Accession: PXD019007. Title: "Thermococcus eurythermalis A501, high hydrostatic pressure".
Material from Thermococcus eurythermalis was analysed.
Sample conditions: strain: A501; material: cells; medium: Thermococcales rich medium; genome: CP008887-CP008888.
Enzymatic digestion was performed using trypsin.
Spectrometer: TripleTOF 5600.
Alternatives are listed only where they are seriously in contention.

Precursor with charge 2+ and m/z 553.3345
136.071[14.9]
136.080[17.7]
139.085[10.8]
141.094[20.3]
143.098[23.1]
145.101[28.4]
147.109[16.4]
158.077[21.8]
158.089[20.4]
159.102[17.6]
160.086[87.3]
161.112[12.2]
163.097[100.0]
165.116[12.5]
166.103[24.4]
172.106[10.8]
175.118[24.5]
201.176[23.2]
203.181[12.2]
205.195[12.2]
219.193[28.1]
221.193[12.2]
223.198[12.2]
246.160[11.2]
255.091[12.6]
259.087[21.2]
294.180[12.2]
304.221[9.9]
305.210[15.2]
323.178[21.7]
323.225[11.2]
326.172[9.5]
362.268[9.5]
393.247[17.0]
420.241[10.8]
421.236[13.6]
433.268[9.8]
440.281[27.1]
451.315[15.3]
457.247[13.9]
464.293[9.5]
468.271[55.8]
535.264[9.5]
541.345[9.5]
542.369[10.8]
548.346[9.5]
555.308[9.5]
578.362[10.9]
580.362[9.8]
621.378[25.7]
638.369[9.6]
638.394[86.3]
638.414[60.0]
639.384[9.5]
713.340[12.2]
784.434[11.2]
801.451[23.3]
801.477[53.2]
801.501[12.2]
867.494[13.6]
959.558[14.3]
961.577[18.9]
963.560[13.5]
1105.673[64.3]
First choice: [iTRAQ8plex]-YPPVVAR
ID confidence: 95%
Competing matches: nothing close
Elemental formula: C45[13C]7H84N13[15N]O12 | Theoretical neutral mass: 1104.6598 Da | Mass error: -4.9 ppm | Bonds covered: 4 of 6 | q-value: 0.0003 | Neutral mass: 1104.654 Da
Fragment ions:
136.071[14.9] = none
136.080[17.7] = none
139.085[10.8] = none
141.094[20.3] = none
143.098[23.1] = none
145.101[28.4] = none
147.109[16.4] = none
158.077[21.8] = none
158.089[20.4] = y(1)-NH3
159.102[17.6] = none
160.086[87.3] = none
161.112[12.2] = none
163.097[100.0] = none
165.116[12.5] = none
166.103[24.4] = none
172.106[10.8] = none
175.118[24.5] = y(1)
201.176[23.2] = none
203.181[12.2] = none
205.195[12.2] = none
219.193[28.1] = none
221.193[12.2] = none
223.198[12.2] = none
246.160[11.2] = y(2)
255.091[12.6] = none
259.087[21.2] = none
294.180[12.2] = none
304.221[9.9] = none
305.210[15.2] = cleaved tag
323.178[21.7] = none
323.225[11.2] = none
326.172[9.5] = none
362.268[9.5] = none
393.247[17.0] = none
420.241[10.8] = none
421.236[13.6] = none
433.268[9.8] = none
440.281[27.1] = a(1)
451.315[15.3] = none
457.247[13.9] = none
464.293[9.5] = none
468.271[55.8] = b(1)
535.264[9.5] = none
541.345[9.5] = y(5)
542.369[10.8] = none
548.346[9.5] = none
555.308[9.5] = none
578.362[10.9] = none
580.362[9.8] = none
621.378[25.7] = y(6)-NH3
638.369[9.6] = none
638.394[86.3] = y(6)
638.414[60.0] = none
639.384[9.5] = none
713.340[12.2] = none
784.434[11.2] = none
801.451[23.3] = none
801.477[53.2] = none
801.501[12.2] = none
867.494[13.6] = none
959.558[14.3] = none
961.577[18.9] = none
963.560[13.5] = none
1105.673[64.3] = none